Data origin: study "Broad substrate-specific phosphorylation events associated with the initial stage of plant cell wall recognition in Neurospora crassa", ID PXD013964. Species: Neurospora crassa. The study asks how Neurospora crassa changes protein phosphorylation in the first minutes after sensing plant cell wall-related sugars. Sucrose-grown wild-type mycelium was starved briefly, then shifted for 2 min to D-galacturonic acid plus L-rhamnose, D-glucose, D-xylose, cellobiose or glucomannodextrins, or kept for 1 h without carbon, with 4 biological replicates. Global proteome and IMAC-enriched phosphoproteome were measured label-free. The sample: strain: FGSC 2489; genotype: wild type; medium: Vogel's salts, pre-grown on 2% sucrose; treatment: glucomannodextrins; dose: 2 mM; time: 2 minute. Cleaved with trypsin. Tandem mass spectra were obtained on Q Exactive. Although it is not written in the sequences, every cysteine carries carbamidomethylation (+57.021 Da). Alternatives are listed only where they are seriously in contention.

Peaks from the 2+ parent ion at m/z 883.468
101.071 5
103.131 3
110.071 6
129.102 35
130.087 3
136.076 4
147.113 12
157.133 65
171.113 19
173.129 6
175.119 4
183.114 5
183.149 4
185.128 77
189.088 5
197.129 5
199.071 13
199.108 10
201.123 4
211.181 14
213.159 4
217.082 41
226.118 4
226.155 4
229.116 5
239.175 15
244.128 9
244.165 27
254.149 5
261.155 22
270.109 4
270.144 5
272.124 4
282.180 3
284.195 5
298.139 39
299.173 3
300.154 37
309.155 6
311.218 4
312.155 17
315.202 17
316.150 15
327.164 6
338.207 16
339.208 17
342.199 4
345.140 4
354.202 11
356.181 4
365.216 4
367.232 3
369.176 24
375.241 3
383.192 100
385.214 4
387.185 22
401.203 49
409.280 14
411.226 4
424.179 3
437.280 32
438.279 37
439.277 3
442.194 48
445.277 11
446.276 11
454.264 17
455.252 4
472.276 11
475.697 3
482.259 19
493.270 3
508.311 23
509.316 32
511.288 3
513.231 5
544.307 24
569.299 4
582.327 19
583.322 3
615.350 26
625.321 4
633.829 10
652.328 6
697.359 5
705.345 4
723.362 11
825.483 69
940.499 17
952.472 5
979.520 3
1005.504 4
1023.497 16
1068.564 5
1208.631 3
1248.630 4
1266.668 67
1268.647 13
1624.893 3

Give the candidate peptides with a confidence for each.
AIDTVPTQDPIATQAPK [0.99]

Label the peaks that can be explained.
101.071  imm Q
129.102  y1-H2O
130.087  y1-NH3
147.113  y1
157.133  a2
171.113  internal-PT-CO
173.129  internal-TV-CO
183.114  internal-TV-H2O
185.128  b2
189.088  internal-DT-CO
197.129  internal-VP
199.071  internal-DT-H2O
199.108  internal-PT
201.123  internal-TV
217.082  internal-DT
226.155  y2-H2O
229.116  internal-ID
244.165  y2
282.180  internal-PIA
298.139  internal-DTV-H2O
300.154  b3
309.155  internal-PTQ-H2O
315.202  y3
316.150  internal-DTV
327.164  internal-PTQ
345.140  internal-TQD
383.192  b4-H2O
401.203  b4
442.194  internal-PTQD
482.259  b5-H2O
511.288  internal-PIATQ
544.307  y5
582.327  internal-PIATQA
615.350  y6
625.321  y12-NH3++
633.829  y12++
652.328  internal-PTQDPI
825.483  y8
940.499  y9
1068.564  y10
1266.668  y12